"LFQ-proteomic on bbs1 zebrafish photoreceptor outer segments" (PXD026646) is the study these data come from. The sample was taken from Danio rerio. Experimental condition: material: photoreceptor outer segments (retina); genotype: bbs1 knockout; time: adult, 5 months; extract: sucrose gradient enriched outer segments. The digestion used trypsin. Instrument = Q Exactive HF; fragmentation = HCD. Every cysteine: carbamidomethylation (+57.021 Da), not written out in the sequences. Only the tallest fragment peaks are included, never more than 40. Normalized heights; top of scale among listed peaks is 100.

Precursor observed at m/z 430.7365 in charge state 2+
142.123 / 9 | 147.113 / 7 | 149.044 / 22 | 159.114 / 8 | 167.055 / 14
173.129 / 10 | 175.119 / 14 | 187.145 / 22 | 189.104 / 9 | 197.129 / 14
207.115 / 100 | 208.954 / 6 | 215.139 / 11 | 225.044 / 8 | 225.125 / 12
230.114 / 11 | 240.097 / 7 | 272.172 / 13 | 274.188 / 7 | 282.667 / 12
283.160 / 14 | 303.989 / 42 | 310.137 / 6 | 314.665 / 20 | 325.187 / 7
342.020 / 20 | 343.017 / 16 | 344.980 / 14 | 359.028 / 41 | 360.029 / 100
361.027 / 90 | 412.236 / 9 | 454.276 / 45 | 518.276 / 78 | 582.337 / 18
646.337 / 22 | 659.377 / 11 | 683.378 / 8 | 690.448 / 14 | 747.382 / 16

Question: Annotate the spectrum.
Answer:
175.119 → y1+
187.145 → a2+
197.129 → b2-H2O+
215.139 → b2+
274.188 → y2+
325.187 → b3-H2O+
454.276 → y4-CH4SO+
518.276 → y4+
582.337 → y5-CH4SO+
646.337 → y5+
747.382 → y6+

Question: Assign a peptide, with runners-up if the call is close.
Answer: LTQPM[Oxidation]VR [very strong]